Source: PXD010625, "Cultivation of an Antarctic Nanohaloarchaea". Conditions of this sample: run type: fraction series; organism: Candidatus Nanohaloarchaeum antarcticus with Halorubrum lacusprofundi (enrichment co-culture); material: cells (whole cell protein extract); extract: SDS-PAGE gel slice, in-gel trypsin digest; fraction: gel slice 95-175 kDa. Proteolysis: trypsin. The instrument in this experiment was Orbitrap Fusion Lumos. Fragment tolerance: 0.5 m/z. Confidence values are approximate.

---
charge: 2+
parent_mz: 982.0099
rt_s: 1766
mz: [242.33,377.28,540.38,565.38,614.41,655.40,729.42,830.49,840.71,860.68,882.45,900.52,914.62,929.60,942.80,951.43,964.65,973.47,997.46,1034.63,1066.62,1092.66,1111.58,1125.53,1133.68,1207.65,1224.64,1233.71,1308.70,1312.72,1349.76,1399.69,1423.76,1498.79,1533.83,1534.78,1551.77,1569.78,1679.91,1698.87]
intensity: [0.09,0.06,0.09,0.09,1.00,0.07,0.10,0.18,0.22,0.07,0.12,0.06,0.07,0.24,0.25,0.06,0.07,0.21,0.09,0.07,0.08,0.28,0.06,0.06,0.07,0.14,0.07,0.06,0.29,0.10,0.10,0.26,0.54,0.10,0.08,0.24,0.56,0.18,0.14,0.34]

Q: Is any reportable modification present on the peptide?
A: Nope.

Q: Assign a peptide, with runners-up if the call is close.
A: VALKQDTDYVTDPTAIGR
Confidence in the match: near certain
Could also be: n/a

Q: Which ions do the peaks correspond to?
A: b5 = 540.38, y6 = 614.41, b6 = 655.40, y7 = 729.42, y8 = 830.49, y15^2 = 840.71, y9 = 929.60, b9 = 1034.63, y10 = 1092.66, b10 = 1133.68, y11 = 1207.65, y12 = 1308.70, b12 = 1349.76, y13 = 1423.76, y14-H2O = 1533.83, y14-NH3 = 1534.78, y14 = 1551.77, y15 = 1679.91

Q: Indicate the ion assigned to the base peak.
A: mz=614.41; ion=y6; description=the last 6 residues (PTAIGR), charge 1+

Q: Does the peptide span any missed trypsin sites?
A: Uncut after K4; total 1.

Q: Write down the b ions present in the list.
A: b5, b6, b9, b10 and b12.

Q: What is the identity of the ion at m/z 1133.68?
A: What appears at m/z 1133.68 is b10, namely the first 10 residues (VALKQDTDYV), charge 1+.